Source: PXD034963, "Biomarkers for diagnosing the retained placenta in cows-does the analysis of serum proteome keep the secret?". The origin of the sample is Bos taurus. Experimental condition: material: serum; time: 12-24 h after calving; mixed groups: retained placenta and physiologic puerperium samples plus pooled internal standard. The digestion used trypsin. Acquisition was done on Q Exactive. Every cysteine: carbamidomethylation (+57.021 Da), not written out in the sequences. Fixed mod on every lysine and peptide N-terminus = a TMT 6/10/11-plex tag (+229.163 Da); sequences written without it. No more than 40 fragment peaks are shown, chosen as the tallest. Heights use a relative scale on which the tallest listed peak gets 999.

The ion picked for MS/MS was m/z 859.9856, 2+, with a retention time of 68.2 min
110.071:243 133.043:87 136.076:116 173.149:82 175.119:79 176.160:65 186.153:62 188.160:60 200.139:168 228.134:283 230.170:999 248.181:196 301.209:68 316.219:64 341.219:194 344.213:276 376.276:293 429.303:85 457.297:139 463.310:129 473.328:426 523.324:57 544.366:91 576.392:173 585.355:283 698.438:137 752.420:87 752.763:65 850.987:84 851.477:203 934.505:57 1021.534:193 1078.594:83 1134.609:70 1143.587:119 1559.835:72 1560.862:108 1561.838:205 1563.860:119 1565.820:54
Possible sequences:
1) NLQISNEDLSK (99%)
PTMs: only the fixed ones
Calculated mass: 1717.9616 Da
Error: -2.9 ppm
Intensity explained: 51%
Bond coverage: 8 of 10
Annotated peaks:
tag ion: 230.17
a1: 316.22
b1: 344.21
y1: 376.28
a2: 429.30
b2: 457.30
y2: 463.31
y3: 576.39
b3: 585.36
b4: 698.44
precursor-H2O^2: 850.99
precursor-NH3^2: 851.48
y6: 934.51
y7: 1021.53
b8: 1143.59